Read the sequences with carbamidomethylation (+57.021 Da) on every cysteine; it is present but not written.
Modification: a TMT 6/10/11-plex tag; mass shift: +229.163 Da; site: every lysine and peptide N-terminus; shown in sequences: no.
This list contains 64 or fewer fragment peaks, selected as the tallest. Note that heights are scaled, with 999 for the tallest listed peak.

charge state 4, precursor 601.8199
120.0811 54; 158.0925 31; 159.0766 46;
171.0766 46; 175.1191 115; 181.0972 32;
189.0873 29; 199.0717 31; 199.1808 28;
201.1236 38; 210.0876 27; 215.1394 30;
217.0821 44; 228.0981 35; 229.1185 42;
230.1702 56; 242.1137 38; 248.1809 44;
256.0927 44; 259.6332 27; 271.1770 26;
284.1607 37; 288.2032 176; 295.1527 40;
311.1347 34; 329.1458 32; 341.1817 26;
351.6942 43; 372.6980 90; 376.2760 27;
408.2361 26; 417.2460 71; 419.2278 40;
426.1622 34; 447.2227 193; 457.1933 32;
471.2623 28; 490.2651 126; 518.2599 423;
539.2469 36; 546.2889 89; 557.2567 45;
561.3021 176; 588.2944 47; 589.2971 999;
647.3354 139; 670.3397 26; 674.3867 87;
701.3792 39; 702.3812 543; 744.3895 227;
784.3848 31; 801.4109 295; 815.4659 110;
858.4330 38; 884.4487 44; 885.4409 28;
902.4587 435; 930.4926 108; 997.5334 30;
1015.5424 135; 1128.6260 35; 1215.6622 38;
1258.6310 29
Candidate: GCAAILDTGTSLITGPTEEIR
ID confidence: high
Next best: none
Mass error: -0.6 ppm
Explained intensity: 85%
Bonds covered: 17 of 20
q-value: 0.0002
Protein match: Napsin-A (NAPSA, O96009)
Location: 277-297
Residues the ladder does not order: G1-C2, T8-T10
Identified fragments:
158.0925 → y1-NH3
159.0766 → internal-TG
171.0766 → internal-TS-H2O
175.1191 → y1
189.0873 → internal-TS
199.0717 → internal-DT-H2O
201.1236 → internal-SL
215.1394 → internal-IT
217.0821 → internal-DT
229.1185 → internal-LD
230.1702 → intact tag
271.1770 → y2-NH3
288.2032 → y2
372.6980 → y6²⁺
417.2460 → y3
419.2278 → a2
447.2227 → b2
457.1933 → internal-PTEE
490.2651 → a3
518.2599 → b3
546.2889 → y4
561.3021 → a4
589.2971 → b4
647.3354 → y5
674.3867 → a5
702.3812 → b5
744.3895 → y6
784.3848 → y7-NH3
801.4109 → y7
815.4659 → b6
884.4487 → y8-H2O
902.4587 → y8
930.4926 → b7
997.5334 → y9-H2O
1015.5424 → y9
1128.6260 → y10
1215.6622 → y11
1258.6310 → b11-H2O

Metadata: Organism of origin: Homo sapiens. Recorded for this sample: material: lung tissue; clinical group: never-smoker lung adenocarcinoma without EGFR or ALK alteration; extract: tryptic peptides, high-pH reversed-phase fraction, global proteome; fraction: 13. The proteins were cleaved with trypsin. Spectra were acquired by HCD fragmentation; the instrument was Q Exactive.